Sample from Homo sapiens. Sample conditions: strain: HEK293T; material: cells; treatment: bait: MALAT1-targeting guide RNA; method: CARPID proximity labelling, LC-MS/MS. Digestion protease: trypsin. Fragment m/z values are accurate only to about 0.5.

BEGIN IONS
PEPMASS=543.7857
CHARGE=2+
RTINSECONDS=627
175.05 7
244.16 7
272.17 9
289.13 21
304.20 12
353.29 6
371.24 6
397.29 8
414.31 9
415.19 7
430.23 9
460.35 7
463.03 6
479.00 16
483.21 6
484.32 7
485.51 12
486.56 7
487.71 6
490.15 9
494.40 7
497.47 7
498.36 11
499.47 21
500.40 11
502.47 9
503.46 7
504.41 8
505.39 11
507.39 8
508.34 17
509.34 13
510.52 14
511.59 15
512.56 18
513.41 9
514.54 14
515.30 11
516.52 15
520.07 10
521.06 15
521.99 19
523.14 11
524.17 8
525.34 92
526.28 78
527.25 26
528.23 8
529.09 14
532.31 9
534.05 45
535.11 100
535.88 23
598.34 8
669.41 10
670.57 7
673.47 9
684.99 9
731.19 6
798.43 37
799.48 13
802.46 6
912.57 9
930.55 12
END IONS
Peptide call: RQEAIAQ(deam)NR, confident
Mods: deamidation on Q7
Chemical formula: C43H75N17O16
Monoisotopic mass: 1085.5578 Da
Bonds covered: 7 of 8
From protein: Pre-mRNA-processing-splicing factor 8 (PRPF8, Q6P2Q9)
Location: 1393-1401
Organism: Homo sapiens
Precursor neutral mass: 1085.557 Da
Order not fixed by the main ion series: A4-I5
Peak annotations: 175.05: y1, 272.17: y2-17, 289.13: y2, 397.29: b3-17, 414.31: b3, 535.11: prec-18^2, 598.34: b5, 669.41: b6, 673.47: y6, 798.43: b7, 799.48: b7 isotope, 802.46: y7, 912.57: b8, 930.55: y8